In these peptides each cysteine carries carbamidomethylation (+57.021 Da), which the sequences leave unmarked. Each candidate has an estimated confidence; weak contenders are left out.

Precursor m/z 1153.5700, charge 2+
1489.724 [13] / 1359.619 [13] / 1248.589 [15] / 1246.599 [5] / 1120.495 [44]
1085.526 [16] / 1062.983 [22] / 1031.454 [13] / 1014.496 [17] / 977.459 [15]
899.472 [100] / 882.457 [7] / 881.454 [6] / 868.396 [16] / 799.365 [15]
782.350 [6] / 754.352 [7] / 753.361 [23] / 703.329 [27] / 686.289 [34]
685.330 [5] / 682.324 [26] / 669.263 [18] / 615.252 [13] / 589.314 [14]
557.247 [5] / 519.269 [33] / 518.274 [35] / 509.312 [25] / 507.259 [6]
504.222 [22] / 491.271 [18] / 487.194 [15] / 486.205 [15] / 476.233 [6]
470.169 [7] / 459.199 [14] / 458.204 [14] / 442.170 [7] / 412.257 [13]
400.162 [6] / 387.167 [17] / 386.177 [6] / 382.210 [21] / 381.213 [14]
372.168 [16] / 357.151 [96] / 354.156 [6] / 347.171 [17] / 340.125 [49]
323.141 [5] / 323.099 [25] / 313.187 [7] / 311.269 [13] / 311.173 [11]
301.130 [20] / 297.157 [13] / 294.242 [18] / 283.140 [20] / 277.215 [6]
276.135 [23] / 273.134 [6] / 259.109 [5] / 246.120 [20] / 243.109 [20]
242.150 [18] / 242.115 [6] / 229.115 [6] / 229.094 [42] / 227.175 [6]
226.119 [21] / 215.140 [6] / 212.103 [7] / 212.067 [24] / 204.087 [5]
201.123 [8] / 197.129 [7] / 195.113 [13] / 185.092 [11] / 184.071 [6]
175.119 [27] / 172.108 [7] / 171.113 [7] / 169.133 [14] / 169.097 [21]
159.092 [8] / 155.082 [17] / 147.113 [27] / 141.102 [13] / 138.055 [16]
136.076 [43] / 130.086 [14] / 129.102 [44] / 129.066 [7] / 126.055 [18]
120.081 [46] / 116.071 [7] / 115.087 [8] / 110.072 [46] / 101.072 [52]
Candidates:
#1 NNQFQALLQYADPVNAHYAK with an M+1 precursor	0.90
Modifications: none
Chemical formula: C104H153N29O31
Monoisotopic mass: 2304.1287 Da
Bond coverage: 13 of 19
Source protein: Polypyrimidine tract-binding protein 3 (PTBP3, O95758)
Residues: 217-236
Taxon: Homo sapiens
Measured neutral mass: 2305.125 Da (M+1 peak)
Residues whose order the peaks leave open: Q5-A6, L8-Q9, P13-N15, Y18-A19
Identified fragments: 101.07 Q immonium, 110.07 H immonium, 120.08 F immonium, 129.10 y(1)-H2O, 130.09 y(1)-NH3, 136.08 Y immonium, 147.11 y(1), 169.13 PV-CO internal, 197.13 PV internal, 201.12 y(2)-NH3, 212.07 b(2)-NH3, 227.18 LL internal, 229.09 b(2), 242.15 LQ internal, 243.11 NQ internal, 273.13 HY-CO internal, 276.14 QF internal, 301.13 HY internal, 311.17 PVN internal, 313.19 QAL internal, 340.13 b(3)-NH3, 347.17 FQA internal, 357.15 b(3), 372.17 AHY internal, 381.21 y(3), 382.21 PVNA internal, 486.21 b(4)-H2O, 487.19 b(4)-NH3, 504.22 b(4), 518.27 y(4), 519.27 PVNAH internal, 589.31 y(5), 615.25 b(5)-NH3, 686.29 b(6)-NH3, 703.33 b(6), 799.37 b(7)-NH3, 882.46 y(8)-NH3, 899.47 y(8), 1014.50 y(9), 1085.53 y(10), 1248.59 y(11), 1359.62 y(12)-NH3, 1489.72 y(13)

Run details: Material from Homo sapiens was analysed. Conditions of this sample: material: peripheral blood mononuclear cells; treatment: inflammatory stimulation; extract: nuclear proteins; method: Q Exactive LC-MS/MS. Protease: trypsin. Dissociation method: HCD.